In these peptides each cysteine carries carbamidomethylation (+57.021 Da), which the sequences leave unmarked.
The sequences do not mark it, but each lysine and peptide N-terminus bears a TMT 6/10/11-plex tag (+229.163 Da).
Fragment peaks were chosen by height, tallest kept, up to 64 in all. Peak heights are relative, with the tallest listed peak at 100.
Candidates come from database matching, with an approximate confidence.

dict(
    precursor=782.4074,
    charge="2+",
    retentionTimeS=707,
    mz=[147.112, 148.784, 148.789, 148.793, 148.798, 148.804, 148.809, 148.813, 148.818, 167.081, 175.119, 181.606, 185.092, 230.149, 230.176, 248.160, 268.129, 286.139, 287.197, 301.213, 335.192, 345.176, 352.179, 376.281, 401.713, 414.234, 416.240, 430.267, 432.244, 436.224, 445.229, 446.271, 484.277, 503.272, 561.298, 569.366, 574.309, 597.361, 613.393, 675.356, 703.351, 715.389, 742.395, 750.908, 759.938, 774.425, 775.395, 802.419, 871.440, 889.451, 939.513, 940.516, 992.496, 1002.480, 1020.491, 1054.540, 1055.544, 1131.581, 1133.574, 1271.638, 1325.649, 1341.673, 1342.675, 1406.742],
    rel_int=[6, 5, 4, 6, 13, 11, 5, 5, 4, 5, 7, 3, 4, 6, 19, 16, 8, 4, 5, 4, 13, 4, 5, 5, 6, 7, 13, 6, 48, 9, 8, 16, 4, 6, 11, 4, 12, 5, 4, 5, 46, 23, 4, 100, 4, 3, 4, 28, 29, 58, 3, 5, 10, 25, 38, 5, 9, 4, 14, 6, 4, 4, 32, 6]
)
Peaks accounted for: {"871.440": "b6-NH3+", "446.271": "y4+", "561.298": "y5+", "175.119": "y1+", "1054.540": "b8-CH4SO+", "939.513": "b7-CH4SO+", "774.425": "b5+"}
Putative peptide: GM[+15.9949]NIINDDITGR (low, 40%)

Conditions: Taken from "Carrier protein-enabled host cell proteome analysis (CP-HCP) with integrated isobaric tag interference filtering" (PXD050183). Source organism: Escherichia coli. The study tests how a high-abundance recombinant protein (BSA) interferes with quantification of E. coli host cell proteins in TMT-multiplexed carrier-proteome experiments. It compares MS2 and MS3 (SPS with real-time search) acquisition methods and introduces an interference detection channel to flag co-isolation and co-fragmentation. Experimental condition: strain: DH5-alpha; material: cell lysate digest; medium: LB broth. Proteins were subjected to digestion with trypsin. Spectra were acquired by HCD fragmentation; the instrument was Orbitrap Fusion.